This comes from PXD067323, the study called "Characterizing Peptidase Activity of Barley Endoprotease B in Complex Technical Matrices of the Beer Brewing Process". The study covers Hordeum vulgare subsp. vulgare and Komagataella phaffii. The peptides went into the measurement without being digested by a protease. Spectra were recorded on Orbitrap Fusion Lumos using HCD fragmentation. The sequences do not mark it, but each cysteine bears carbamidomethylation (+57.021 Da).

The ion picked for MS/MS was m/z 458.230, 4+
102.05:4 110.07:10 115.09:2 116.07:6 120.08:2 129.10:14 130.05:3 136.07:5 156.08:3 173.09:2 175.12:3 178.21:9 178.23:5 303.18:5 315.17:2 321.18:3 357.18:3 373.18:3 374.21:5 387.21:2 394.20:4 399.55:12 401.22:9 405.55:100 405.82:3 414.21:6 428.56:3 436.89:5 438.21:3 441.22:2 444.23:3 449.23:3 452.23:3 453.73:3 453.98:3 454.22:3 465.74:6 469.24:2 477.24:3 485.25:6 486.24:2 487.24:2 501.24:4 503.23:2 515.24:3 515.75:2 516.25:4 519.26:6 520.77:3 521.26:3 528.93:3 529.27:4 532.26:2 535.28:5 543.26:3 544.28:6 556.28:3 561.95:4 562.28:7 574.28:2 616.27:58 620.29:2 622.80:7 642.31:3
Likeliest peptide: [Acetyl]-SSRQDQREARAEAGAR
Assignment confidence: 99%
Elemental formula: C70H120N30O28; Calculated monoisotopic mass: 1828.8888 Da; Intensity explained: 59%; Cleavages seen: 10 of 15; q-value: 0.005; Neutral mass: 1828.891 Da; Residues whose order the peaks leave open: S2-R3, Q6-R7, A9-E12
Peak labels: 102.05 is a1+ | 130.05 is b1+ | 175.12 is y1+ | 303.18 is y3+ | 357.18 is y4-NH3+ | 373.18 is b3+ | 374.21 is y4+ | 401.22 is y8++ | 405.55 is y11+++ | 414.21 is int QRE | 453.73 is precursor-H2O++++ | 453.98 is precursor-NH3++++ | 465.74 is y9++ | 485.25 is y5-H2O+ | 486.24 is b12+++ | 501.24 is b4+ | 515.24 is b8++ | 528.93 is b14+++ | 529.27 is b14+++ iso1 | 535.28 is y10-NH3++ | 556.28 is y6-H2O+ | 616.27 is b5+ | 620.29 is b10-NH3++